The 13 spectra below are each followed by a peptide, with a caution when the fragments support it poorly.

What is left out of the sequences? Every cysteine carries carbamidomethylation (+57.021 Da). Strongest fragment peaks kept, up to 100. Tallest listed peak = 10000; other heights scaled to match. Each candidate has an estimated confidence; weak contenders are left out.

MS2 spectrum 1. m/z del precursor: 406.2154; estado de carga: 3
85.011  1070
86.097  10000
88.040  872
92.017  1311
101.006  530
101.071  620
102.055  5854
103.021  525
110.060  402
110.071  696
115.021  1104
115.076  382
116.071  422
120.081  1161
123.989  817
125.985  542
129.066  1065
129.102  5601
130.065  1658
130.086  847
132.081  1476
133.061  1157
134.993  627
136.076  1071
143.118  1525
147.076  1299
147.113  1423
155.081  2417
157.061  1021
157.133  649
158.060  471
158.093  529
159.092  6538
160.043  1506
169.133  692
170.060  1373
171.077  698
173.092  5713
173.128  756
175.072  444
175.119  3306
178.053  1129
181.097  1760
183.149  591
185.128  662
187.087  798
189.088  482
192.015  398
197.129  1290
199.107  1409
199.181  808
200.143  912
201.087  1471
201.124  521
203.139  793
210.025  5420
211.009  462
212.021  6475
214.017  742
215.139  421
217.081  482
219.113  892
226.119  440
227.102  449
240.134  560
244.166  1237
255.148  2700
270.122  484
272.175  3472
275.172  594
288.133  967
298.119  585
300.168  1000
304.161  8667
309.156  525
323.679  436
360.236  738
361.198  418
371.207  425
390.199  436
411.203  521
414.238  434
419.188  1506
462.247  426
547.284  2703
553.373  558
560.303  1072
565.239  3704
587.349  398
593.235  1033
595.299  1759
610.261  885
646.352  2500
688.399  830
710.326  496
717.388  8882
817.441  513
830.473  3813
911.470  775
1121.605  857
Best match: AEWLAVKDER [confident, 99%]
Calculated monoisotopic mass: 1215.6248 Da | Mass error: -0.3 ppm | From protein: Soluble calcium-activated nucleotidase 1 (CANT1, Q8WVQ1) | Organism: Homo sapiens | Residues the ladder does not order: A1-E2
Matched peaks: y1 at 175.12; y2 at 304.16; y3 at 419.19; y4 at 547.28; y5 at 646.35; y5(2+) at 323.68; y6 at 717.39; y7 at 830.47; b2 at 201.09; y1-NH3 at 158.09; a2 at 173.09; internal WLA at 371.21; internal AVKD at 414.24; imm. L/I at 86.10; imm. D at 88.04; imm. E at 102.06; imm. W at 159.09

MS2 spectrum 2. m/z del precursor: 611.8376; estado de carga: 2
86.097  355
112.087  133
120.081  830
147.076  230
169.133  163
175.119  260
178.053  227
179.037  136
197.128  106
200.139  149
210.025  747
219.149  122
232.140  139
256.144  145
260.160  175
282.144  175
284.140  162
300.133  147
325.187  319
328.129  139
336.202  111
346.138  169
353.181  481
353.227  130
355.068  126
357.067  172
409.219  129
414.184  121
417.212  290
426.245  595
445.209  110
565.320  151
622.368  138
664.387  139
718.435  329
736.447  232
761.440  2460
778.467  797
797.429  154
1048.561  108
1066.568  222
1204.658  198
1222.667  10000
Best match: [-17.0265]-QSFVPVRPGPR [fairly confident, 90%]
Calculated monoisotopic mass: 1221.6618 Da | Mass error: -1.0 ppm | From protein: Protein-glutamine gamma-glutamyltransferase K (TGM1, P22735) | Organism: Homo sapiens | Residues the ladder does not order: Q1-F3, P5-R7, P8-P10
Matched peaks: y1 at 175.12; y4 at 426.25; y7 at 778.47; b3 at 346.14; b4 at 445.21; b7 at 797.43; b10 at 1048.56; y4-NH3 at 409.22; y5-NH3 at 565.32; y6-NH3 at 664.39; y7-NH3 at 761.44; b3-H2O at 328.13; a4 at 417.21; parent at 1222.67; internal PVR at 353.23; imm. R-NH3 at 112.09; imm. F at 120.08

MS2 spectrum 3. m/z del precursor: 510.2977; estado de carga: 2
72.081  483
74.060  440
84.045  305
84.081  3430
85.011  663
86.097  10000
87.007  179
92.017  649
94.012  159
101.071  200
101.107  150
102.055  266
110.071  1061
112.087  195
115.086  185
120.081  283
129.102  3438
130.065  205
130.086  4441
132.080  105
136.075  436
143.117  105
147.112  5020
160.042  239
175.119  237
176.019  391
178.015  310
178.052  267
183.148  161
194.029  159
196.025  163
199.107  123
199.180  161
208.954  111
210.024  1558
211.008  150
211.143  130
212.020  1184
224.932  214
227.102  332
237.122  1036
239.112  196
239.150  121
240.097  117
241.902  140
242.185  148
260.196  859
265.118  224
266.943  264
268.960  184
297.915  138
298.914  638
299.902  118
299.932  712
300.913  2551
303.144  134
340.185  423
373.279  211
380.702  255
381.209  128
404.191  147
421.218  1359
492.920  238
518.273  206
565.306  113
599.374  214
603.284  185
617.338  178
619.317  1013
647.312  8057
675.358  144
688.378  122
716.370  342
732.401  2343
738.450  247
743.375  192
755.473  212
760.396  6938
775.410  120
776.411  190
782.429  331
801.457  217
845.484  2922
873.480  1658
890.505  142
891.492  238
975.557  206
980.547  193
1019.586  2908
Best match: TYRPELIK [confident, 99%]
Calculated monoisotopic mass: 1018.5811 Da | Mass error: -0.3 ppm | From protein: D-aminoacyl-tRNA deacylase 1 (DTD1, Q8TEA8) | Organism: Homo sapiens | Residues the ladder does not order: T1-Y2
Matched peaks: y1 at 147.11; y2 at 260.20; y3 at 373.28; y5 at 599.37; y6 at 755.47; b2 at 265.12; b3 at 421.22; b4 at 518.27; b5 at 647.31; b6 at 760.40; b6(2+) at 380.70; b7 at 873.48; y1-H2O at 129.10; y1-NH3 at 130.09; y2-H2O at 242.19; y6-NH3 at 738.45; b3-NH3 at 404.19; b6-NH3 at 743.38; a1 at 74.06; a2 at 237.12; a5 at 619.32; a6 at 732.40; a7 at 845.48; parent at 1019.59; internal PE-CO at 199.11; internal PE at 227.10; internal PEL at 340.19; imm. E-H2O at 84.05; imm. K-NH3 at 84.08; imm. L/I at 86.10; imm. K at 101.11; imm. E at 102.06; imm. R-NH3 at 112.09; imm. Y at 136.08

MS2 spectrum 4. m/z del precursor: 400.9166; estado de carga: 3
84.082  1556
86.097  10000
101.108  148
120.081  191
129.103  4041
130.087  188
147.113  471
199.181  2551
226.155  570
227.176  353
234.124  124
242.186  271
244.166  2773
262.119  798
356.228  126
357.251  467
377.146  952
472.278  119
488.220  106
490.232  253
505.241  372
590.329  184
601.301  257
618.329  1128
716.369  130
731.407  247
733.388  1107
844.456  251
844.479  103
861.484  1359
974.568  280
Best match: IIIKNFDIPK [confident, 99%]
Calculated monoisotopic mass: 1199.7278 Da | Mass error: +0.1 ppm | From protein: Prolactin-inducible protein (PIP, P12273) | Organism: Homo sapiens | Residues the ladder does not order: N5-F6
Matched peaks: y1 at 147.11; y2 at 244.17; y3 at 357.25; y4 at 472.28; y6 at 733.39; y7 at 861.48; y8 at 974.57; b2 at 227.18; y1-H2O at 129.10; y1-NH3 at 130.09; y2-H2O at 226.16; y6-NH3 at 716.37; y7-NH3 at 844.46; b6-H2O(2+) at 356.23; a2 at 199.18; internal NF-CO at 234.12; internal IK at 242.19; internal NF at 262.12; internal NFD at 377.15; internal NFDI at 490.23; internal KNFD at 505.24; imm. K-NH3 at 84.08; imm. L/I at 86.10; imm. K at 101.11; imm. F at 120.08

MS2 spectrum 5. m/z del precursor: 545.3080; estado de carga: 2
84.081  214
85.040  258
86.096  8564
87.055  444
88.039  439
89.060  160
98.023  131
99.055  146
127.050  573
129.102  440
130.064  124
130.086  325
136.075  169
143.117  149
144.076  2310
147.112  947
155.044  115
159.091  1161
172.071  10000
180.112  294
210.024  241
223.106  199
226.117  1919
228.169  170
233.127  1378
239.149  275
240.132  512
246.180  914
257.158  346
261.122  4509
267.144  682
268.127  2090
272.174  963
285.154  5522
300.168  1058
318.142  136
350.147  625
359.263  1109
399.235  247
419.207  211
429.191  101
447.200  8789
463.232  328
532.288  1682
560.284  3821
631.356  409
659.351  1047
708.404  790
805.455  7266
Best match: NGIPYWIVK [confident, 99%]
Calculated monoisotopic mass: 1088.6019 Da | Mass error: -0.4 ppm | From protein: Pro-cathepsin H (CTSH, P09668) | Organism: Homo sapiens | Residues the ladder does not order: N1-G2, Y5-W6
Matched peaks: y1 at 147.11; y2 at 246.18; y3 at 359.26; y5 at 708.40; y6 at 805.46; b2 at 172.07; b3 at 285.15; y1-H2O at 129.10; y1-NH3 at 130.09; y2-H2O at 228.17; b2-NH3 at 155.04; b3-H2O at 267.14; b3-NH3 at 268.13; a1 at 87.06; a2 at 144.08; a3 at 257.16; internal PY-CO at 233.13; internal PY at 261.12; internal WI-CO at 272.17; internal WI at 300.17; internal YW at 350.15; internal WIV at 399.24; internal PYW at 447.20; internal YWI at 463.23; internal IPYW at 560.28; internal PYWIV at 659.35; imm. K-NH3 at 84.08; imm. L/I at 86.10; imm. Y at 136.08; imm. W at 159.09

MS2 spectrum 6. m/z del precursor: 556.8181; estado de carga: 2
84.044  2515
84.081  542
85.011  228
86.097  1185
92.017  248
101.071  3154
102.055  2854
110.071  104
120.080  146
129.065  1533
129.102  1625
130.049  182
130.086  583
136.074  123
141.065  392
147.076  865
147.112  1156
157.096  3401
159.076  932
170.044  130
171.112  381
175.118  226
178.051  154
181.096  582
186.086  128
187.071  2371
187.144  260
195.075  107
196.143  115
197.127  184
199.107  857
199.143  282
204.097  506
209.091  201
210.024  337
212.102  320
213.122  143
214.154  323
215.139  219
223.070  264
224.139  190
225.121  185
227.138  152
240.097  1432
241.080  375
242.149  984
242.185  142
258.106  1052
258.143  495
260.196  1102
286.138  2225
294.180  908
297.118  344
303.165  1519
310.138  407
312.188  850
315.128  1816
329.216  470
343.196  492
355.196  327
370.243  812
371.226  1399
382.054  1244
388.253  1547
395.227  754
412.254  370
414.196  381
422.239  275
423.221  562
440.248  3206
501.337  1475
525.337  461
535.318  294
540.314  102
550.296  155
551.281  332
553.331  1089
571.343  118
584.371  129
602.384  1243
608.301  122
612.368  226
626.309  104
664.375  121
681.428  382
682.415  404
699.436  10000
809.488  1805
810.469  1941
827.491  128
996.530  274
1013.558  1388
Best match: VGEQPTLQLK [confident, 99%]
Calculated monoisotopic mass: 1111.6237 Da | Mass error: -1.9 ppm | From protein: Interleukin-36 gamma (IL36G, Q9NZH8) | Organism: Homo sapiens | Residues the ladder does not order: none
Matched peaks: y1 at 147.11; y2 at 260.20; y3 at 388.25; y4 at 501.34; y5 at 602.38; y6 at 699.44; y7 at 827.49; y9 at 1013.56; b2 at 157.10; b3 at 286.14; b4 at 414.20; y1-NH3 at 130.09; y2-H2O at 242.19; y3-H2O at 370.24; y3-NH3 at 371.23; y5-H2O at 584.37; y6-H2O at 681.43; y6-NH3 at 682.42; y7-H2O at 809.49; y7-NH3 at 810.47; y9-NH3 at 996.53; a2 at 129.10; a3 at 258.14; internal GE-CO at 159.08; internal PT-CO at 171.11; internal PT-H2O at 181.10; internal GE at 187.07; internal TL-CO at 187.14; internal TL-H2O at 197.13; internal PT at 199.11; internal LQ-CO at 214.15; internal TL at 215.14; internal EQ-H2O at 240.10; internal LQ at 242.15; internal EQ at 258.11; internal PTL-H2O at 294.18; internal GEQ-H2O at 297.12; internal PTL at 312.19; internal GEQ at 315.13; internal TLQ at 343.20; internal QPTL at 440.25; internal PTLQL at 553.33; imm. E-H2O at 84.04; imm. K-NH3 at 84.08; imm. L/I at 86.10; imm. Q at 101.07; imm. E at 102.06

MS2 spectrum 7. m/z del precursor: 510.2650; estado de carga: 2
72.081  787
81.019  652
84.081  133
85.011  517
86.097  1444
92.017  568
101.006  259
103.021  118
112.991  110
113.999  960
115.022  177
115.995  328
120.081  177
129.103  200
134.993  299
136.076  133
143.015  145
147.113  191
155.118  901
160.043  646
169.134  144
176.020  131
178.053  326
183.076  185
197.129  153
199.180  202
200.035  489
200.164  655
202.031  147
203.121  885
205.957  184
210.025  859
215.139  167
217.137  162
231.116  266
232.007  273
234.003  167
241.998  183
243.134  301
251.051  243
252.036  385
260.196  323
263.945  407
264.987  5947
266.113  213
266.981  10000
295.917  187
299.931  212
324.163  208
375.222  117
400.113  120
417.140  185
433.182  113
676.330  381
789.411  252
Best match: VMIWDDLK [fairly confident, 90%]
Calculated monoisotopic mass: 1018.5158 Da | Mass error: -0.3 ppm | From protein: WD repeat domain phosphoinositide-interacting protein 3 (WDR45B, Q5MNZ6) | Organism: Homo sapiens | Residues the ladder does not order: V1-M2, W4-D5
Matched peaks: y1 at 147.11; y2 at 260.20; y3 at 375.22; y5 at 676.33; y6 at 789.41; b2 at 231.12; y1-H2O at 129.10; a2 at 203.12; imm. V at 72.08; imm. K-NH3 at 84.08; imm. L/I at 86.10

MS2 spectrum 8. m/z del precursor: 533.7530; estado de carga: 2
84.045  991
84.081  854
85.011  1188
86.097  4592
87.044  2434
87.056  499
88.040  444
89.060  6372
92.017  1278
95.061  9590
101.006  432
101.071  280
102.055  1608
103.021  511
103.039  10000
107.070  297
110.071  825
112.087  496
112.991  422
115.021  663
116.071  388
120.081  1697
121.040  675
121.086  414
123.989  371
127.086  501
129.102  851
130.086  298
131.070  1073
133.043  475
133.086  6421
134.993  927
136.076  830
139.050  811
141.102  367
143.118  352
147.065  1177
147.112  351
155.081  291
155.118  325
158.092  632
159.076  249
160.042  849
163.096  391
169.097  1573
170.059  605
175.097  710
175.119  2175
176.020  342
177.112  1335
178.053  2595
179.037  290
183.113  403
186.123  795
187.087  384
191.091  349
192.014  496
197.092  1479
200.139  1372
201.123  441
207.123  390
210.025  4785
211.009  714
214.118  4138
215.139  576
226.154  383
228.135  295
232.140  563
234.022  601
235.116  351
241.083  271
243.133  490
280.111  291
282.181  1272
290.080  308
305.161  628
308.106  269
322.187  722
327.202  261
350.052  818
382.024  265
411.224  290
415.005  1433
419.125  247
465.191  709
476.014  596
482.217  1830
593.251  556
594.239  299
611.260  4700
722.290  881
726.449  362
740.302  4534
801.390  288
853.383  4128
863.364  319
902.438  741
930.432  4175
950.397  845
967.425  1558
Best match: VNLEECFR [confident, 99%]
Calculated monoisotopic mass: 1065.4913 Da | Mass error: +0.1 ppm | From protein: Desmocollin-3 (DSC3, Q14574) | Organism: Homo sapiens | Residues the ladder does not order: none
Matched peaks: y1 at 175.12; y2 at 322.19; y3 at 482.22; y4 at 611.26; y5 at 740.30; y6 at 853.38; y7 at 967.43; b2 at 214.12; b3 at 327.20; y1-NH3 at 158.09; y2-NH3 at 305.16; y3-NH3 at 465.19; y4-H2O at 593.25; y4-NH3 at 594.24; y5-H2O at 722.29; y7-NH3 at 950.40; b2-NH3 at 197.09; a2 at 186.12; internal EEC at 419.13; imm. E-H2O at 84.05; imm. L/I at 86.10; imm. N at 87.06; imm. E at 102.06; imm. R-NH3 at 112.09; imm. F at 120.08; imm. C(cam) at 133.04; imm. F iso1 at 121.09

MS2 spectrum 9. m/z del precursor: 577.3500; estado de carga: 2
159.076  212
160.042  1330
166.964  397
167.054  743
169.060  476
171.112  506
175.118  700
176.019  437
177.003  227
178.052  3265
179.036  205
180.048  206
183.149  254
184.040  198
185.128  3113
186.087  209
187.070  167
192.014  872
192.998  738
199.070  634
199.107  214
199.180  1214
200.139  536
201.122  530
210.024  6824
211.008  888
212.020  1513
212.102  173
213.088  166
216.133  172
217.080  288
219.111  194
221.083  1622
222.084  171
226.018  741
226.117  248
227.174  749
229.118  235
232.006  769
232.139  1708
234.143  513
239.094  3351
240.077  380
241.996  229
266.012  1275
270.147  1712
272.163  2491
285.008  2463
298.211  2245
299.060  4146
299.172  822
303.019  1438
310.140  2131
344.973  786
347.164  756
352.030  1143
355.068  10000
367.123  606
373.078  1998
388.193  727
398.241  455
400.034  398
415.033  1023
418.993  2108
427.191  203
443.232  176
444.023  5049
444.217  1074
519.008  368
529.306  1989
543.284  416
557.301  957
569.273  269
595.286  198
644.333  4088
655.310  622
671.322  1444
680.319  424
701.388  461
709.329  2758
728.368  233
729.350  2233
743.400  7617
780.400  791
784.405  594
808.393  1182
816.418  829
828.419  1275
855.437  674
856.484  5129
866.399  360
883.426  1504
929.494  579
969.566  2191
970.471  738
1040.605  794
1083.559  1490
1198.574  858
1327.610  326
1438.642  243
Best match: LALLVDTVGPR [confident, 99%]
Calculated monoisotopic mass: 1152.6867 Da | Mass error: -1.0 ppm | From protein: Carboxypeptidase Q (CPQ, Q9Y646) | Organism: Homo sapiens | Residues the ladder does not order: T7-P10
Matched peaks: y1 at 175.12; y5 at 529.31; y6 at 644.33; y7 at 743.40; y8 at 856.48; y9 at 969.57; y10 at 1040.61; b2 at 185.13; b3 at 298.21

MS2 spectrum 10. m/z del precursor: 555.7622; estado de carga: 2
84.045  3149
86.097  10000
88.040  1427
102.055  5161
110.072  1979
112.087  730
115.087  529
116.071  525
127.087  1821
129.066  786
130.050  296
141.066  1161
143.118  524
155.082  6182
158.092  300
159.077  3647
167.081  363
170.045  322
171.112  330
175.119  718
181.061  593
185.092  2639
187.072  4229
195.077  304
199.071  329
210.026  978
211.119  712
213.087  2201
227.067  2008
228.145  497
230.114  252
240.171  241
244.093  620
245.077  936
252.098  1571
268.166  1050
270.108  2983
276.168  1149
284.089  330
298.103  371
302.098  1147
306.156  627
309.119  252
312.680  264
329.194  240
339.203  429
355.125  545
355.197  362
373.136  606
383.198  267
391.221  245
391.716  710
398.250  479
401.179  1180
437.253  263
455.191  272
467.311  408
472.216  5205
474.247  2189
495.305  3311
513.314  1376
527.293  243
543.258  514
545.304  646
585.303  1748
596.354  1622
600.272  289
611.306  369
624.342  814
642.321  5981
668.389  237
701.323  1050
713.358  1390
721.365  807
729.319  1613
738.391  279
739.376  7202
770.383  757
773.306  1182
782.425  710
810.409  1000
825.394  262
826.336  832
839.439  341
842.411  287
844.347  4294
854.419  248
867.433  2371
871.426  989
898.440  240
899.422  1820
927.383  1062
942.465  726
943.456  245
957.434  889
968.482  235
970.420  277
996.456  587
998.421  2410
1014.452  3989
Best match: ENGAQSSYVR [confident, 98%]
Calculated monoisotopic mass: 1109.5102 Da | Mass error: -0.3 ppm | From protein: Collagen alpha-1(XXII) chain (COL22A1, Q8NFW1) | Organism: Homo sapiens | Residues the ladder does not order: E1-N2, Y8-V9
Matched peaks: y1 at 175.12; y3 at 437.25; y5 at 611.31; y5(2+) at 306.16; y6 at 739.38; y7 at 810.41; y8 at 867.43; b2 at 244.09; y1-NH3 at 158.09; y6-H2O at 721.37; b2-NH3 at 227.07; b3-NH3 at 284.09; b4-NH3 at 355.13; a1 at 102.06; imm. E-H2O at 84.05; imm. R-NH3 at 112.09

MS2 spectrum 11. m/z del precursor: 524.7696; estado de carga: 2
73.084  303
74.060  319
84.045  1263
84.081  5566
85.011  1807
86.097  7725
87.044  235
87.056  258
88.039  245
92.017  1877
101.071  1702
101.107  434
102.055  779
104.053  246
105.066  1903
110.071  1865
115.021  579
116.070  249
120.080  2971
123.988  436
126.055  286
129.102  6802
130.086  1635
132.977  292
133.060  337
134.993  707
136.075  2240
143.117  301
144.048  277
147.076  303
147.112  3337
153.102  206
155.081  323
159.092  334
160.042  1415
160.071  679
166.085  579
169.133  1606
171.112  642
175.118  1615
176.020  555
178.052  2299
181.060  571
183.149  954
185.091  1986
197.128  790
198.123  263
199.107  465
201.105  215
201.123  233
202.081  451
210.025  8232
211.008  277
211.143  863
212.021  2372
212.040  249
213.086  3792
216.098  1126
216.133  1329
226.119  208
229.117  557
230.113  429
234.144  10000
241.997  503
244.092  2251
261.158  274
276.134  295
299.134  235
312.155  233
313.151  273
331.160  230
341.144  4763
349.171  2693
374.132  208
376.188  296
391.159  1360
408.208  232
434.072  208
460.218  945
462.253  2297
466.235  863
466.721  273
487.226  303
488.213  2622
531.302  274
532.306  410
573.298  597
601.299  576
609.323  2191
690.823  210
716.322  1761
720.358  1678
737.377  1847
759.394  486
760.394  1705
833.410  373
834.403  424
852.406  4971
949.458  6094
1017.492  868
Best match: VPDQFLDSK [confident, 99%]
Calculated monoisotopic mass: 1047.5237 Da | Mass error: +0.9 ppm | From protein: V-set and immunoglobulin domain-containing protein 10-like (VSIG10L, Q86VR7) | Organism: Homo sapiens | Residues the ladder does not order: none
Matched peaks: y1 at 147.11; y2 at 234.14; y3 at 349.17; y4 at 462.25; y5 at 609.32; y6 at 737.38; y7 at 852.41; y8 at 949.46; b2 at 197.13; b3 at 312.16; y1-H2O at 129.10; y1-NH3 at 130.09; y2-H2O at 216.13; y3-H2O at 331.16; y6-NH3 at 720.36; y7-H2O at 834.40; y8-NH3(2+) at 466.72; a2 at 169.13; internal PDQ at 341.14; internal FLD at 376.19; internal DQF at 391.16; internal PDQF at 488.21; internal PDQFL at 601.30; internal PDQFLD at 716.32; imm. Q-NH3 at 84.05; imm. K-NH3 at 84.08; imm. L/I at 86.10; imm. D at 88.04; imm. Q at 101.07; imm. K at 101.11; imm. F at 120.08

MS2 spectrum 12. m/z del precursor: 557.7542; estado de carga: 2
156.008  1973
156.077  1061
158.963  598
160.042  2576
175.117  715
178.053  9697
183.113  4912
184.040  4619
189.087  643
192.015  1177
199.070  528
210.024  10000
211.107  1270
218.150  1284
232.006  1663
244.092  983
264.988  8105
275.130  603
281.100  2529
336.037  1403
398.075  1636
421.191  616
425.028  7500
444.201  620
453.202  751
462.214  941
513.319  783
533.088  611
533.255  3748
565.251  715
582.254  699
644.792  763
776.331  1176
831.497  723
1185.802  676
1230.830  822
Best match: [-17.0265]-QVQNEAEDAK [confident, 99%]
Calculated monoisotopic mass: 1113.4938 Da | Mass error: +0.0 ppm | From protein: Isoform long of Serine protease inhibitor Kazal-type 5 (SPINK5, Q9NQ38-3) | Organism: Homo sapiens | Residues the ladder does not order: Q1-V2, E7-D8, A9-K10
Matched peaks: y2 at 218.15; y4 at 462.21; y5 at 533.26; y7 at 776.33; b2 at 211.11; b4 at 453.20; b5 at 582.25; y4-H2O at 444.20; a2 at 183.11

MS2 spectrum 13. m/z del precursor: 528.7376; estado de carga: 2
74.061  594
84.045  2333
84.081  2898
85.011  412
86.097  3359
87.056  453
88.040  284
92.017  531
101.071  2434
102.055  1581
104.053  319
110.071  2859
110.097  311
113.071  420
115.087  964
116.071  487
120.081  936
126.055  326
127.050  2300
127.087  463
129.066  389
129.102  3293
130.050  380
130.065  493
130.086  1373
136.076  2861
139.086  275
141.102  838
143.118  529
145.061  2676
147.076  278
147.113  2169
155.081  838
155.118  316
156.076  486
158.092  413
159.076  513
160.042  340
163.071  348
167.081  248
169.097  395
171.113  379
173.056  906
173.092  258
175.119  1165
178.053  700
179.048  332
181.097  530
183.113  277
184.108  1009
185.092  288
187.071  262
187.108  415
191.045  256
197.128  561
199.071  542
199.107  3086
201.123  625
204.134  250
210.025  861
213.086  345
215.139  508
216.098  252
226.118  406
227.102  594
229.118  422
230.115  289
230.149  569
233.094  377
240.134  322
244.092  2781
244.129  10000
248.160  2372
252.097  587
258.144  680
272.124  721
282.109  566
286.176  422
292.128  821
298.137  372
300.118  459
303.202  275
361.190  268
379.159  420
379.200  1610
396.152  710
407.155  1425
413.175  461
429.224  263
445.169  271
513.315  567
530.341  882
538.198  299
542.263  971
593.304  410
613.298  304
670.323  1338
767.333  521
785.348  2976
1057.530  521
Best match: no reliable match

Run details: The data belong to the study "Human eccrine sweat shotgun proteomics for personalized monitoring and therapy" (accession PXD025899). The biological source of the sample is Homo sapiens. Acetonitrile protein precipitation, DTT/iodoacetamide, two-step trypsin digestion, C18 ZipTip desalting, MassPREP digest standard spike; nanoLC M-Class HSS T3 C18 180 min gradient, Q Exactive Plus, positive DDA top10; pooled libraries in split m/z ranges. Protein digestion was performed with trypsin. Instrument | Q Exactive Plus. Fragment peaks have been charge-reduced to 1+ wherever their charge could be determined.